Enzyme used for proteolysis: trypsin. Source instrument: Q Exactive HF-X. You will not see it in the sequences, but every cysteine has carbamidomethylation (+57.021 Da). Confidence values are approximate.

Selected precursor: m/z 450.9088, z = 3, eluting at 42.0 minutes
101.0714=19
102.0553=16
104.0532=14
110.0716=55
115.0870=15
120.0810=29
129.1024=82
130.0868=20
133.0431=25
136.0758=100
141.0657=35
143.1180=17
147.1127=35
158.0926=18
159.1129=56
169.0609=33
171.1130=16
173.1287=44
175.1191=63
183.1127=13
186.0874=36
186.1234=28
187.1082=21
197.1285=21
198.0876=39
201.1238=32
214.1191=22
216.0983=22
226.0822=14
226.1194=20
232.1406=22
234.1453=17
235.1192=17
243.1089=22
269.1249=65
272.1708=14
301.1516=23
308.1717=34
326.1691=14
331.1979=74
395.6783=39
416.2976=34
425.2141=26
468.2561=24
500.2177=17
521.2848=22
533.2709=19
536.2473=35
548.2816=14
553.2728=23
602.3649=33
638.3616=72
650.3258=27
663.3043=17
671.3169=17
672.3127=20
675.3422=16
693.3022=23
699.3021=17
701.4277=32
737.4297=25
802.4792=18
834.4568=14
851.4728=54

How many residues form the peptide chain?
Length: 14 residues.

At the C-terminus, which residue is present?
Lysine (K)

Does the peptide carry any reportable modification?
No reportable modification.

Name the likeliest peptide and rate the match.
ANGASVNVGIHPSK (0.99)

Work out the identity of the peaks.
147.1127 -> y1, 234.1453 -> y2, 331.1979 -> y3, 468.2561 -> y4, 638.3616 -> y6, 737.4297 -> y7, 851.4728 -> y8, 186.0874 -> b2, 243.1089 -> b3, 129.1024 -> y1-18, 130.0868 -> y1-17, 226.1194 -> y4-17(2+), 169.0609 -> b2-17, 226.0822 -> b3-17, 158.0926 -> a2, 198.0876 -> internal GAS-18, 216.0983 -> internal GAS, 301.1516 -> internal SVN, 308.1717 -> internal GIH, 110.0716 -> imm. H

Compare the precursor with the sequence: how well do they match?
m/z calculated: 450.9090. Resulting error: -0.4 ppm.

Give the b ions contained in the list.
b2 and b3.